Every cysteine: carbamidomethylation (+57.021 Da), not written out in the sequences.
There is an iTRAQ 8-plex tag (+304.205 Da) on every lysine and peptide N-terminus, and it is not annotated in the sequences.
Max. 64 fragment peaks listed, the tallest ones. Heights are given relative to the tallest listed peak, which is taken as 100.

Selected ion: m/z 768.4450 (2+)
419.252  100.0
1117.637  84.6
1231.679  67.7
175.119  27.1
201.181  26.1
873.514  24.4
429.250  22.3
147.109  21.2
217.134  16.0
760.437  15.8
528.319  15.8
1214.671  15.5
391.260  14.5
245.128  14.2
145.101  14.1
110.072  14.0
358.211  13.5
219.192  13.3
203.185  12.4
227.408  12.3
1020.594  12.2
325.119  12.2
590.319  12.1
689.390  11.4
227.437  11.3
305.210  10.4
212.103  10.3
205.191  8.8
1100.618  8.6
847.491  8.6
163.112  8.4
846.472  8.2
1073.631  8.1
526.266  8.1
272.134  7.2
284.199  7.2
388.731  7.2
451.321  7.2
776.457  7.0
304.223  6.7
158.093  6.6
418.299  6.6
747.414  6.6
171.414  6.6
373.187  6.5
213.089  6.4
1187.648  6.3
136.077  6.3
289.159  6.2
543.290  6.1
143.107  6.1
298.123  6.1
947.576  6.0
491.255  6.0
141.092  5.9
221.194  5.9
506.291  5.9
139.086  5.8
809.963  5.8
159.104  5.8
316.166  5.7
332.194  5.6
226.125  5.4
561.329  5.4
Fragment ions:
175.12,y1 +R
289.16,y2 +N
491.26,y4 +TT
590.32,y5 +V
689.39,y6 +V
760.44,y7 +A
873.51,y8 +L
1020.59,y9 +F
1117.64,y10 +P
419.25,b1 +N
776.46,b4 +PFL
847.49,b5 +A
158.09,y1-NH3
272.13,y2-NH3
373.19,y3-NH3
1100.62,y10-NH3
391.26,a1
217.13,PF-CO internal
245.13,PF internal
332.19,FLA internal
358.21,PFL internal
429.25,PFLA internal
528.32,PFLAV internal
305.21,cleaved tag
Proposed peptide: NPFLAVVTTNR, high, 99%
Elemental formula: C62[13C]7H114N19[15N]O19 | Monoisotopic mass: 1534.8774 Da | Mass error: -1.3 ppm | Share of listed intensity explained: 52% | Organism: Capra hircus | Residues whose order the peaks leave open: none

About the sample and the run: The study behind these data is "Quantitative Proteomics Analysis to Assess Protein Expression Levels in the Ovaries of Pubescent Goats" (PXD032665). Species sampled: Capra hircus. Conditions of this sample: strain: Anhui white goat; material: ovary; itraq mix: prepubertal and pubertal ovaries. The proteins had been digested by trypsin. Measured on Q Exactive HF.